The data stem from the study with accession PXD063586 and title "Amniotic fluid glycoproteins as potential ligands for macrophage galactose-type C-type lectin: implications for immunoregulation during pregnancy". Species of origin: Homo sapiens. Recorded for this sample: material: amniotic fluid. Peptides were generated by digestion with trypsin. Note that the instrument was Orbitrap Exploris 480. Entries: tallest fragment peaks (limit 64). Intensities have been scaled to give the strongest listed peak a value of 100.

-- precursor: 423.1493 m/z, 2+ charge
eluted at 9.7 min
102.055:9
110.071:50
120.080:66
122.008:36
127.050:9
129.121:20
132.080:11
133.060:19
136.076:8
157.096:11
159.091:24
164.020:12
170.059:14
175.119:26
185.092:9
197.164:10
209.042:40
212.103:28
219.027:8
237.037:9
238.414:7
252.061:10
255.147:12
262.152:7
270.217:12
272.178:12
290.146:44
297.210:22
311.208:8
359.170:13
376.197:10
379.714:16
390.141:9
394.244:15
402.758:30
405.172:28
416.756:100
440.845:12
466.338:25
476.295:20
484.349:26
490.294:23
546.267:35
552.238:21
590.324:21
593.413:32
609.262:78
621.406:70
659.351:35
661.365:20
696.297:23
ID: C[Methylthio]SFGDDR
Probability: 95%
Modified residues: methylthio (MMTS) blocking on C1; Calculated mass: 844.2844 Da; Backbone bonds with an ion: 5 of 6; Measured neutral mass: 844.284 Da; Order taken from the database: F3-G4
Peak identities: 609.262 -> y5; 120.080 -> imm F; 290.146 -> y2; 209.042 -> a2; 122.008 -> a1; 405.172 -> y3; 175.119 -> y1; 696.297 -> y6; 237.037 -> b2; 219.027 -> b2-H2O